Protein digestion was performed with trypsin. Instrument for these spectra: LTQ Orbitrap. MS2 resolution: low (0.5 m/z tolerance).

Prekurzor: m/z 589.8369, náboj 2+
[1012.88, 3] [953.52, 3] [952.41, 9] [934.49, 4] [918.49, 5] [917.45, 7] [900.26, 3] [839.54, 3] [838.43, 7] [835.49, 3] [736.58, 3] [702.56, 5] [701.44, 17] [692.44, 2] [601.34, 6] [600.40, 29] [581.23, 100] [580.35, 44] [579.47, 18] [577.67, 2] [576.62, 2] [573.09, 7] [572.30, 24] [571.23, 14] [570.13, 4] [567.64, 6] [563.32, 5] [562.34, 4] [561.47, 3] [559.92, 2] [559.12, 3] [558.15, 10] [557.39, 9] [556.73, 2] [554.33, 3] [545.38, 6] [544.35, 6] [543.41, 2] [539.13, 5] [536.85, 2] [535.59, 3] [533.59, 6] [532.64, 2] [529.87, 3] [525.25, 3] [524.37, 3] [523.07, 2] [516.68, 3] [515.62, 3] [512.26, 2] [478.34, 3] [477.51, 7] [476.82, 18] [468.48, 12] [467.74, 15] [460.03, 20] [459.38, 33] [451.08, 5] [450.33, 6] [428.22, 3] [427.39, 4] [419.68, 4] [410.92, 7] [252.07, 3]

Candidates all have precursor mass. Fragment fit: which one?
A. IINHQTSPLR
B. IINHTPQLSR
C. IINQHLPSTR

IINHTPQLSR, listed as B.

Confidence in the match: very high, 99%
Fragment assignments:
581.23  precursor-H2O 2+
459.38  b8 2+
600.40  y5
476.82  y8 2+
579.47  b5
701.44  y6
467.74  y8-H2O 2+
952.41  y8
838.43  y7
917.45  b8
601.34  y5 isotope
450.33  a4
702.56  y6 isotope
918.49  b8 isotope
562.34  b5-NH3
934.49  y8-H2O
953.52  y8 isotope
839.54  y7 isotope
561.47  b5-H2O